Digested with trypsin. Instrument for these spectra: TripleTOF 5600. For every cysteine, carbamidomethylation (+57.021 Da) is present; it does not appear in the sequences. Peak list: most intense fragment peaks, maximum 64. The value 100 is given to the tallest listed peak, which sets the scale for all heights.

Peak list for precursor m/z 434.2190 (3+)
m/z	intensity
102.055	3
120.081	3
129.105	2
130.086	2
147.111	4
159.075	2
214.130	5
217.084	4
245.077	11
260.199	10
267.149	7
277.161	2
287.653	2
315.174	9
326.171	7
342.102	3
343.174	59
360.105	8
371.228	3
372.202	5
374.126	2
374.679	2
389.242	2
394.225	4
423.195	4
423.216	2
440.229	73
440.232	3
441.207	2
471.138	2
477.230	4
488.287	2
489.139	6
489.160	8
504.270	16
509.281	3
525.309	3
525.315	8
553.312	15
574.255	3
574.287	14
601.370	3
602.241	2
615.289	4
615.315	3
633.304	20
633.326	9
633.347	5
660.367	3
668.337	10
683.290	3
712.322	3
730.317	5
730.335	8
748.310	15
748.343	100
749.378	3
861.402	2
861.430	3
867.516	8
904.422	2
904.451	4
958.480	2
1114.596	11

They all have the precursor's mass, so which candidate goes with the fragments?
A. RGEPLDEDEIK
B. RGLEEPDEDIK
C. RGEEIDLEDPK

Answer: A

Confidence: 99%
Assigned peaks:
- 147.11: y1
- 260.20: y2
- 389.24: y3
- 504.27: y4
- 633.30: y5
- 748.34: y6
- 374.68: y6++
- 861.43: y7
- 958.48: y8
- 214.13: b2
- 343.17: b3
- 440.23: b4
- 553.31: b5
- 277.16: b5++
- 668.34: b6
- 130.09: y1-NH3
- 371.23: y3-H2O
- 730.34: y6-H2O
- 423.20: b4-NH3
- 315.17: a3
- 525.32: a5
- 217.08: DE-CO internal
- 245.08: DE internal
- 326.17: PLD internal
- 360.11: DED internal
- 102.06: imm(E)